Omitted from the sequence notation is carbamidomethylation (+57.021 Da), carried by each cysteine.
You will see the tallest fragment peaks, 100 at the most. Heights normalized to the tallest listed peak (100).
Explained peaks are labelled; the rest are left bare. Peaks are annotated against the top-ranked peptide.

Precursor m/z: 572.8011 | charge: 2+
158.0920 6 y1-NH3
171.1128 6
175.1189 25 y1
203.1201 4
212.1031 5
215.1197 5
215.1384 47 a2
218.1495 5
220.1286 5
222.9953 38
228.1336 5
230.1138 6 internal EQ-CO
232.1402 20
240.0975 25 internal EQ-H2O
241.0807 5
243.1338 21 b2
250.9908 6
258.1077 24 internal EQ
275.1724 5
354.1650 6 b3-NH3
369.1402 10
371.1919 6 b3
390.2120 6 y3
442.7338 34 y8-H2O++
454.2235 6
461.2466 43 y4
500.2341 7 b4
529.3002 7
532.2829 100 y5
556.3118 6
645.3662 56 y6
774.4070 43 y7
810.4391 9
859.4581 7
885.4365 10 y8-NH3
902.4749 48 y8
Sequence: LEQEIAAQSR (confidence 0.99)
Theoretical neutral mass: 1143.5884 Da
Mass error: -0.7 ppm
Backbone bonds with an ion: 7 of 9
Protein match: Haem-oxygenase-associated N-terminal helices domain-containing protein (PA3518, Q9HY91)
Precursor neutral mass: 1143.588 Da

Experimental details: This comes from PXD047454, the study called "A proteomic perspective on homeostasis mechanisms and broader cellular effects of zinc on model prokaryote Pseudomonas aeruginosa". Organism: Pseudomonas aeruginosa PAO1. Enzyme: trypsin. Run on Q Exactive.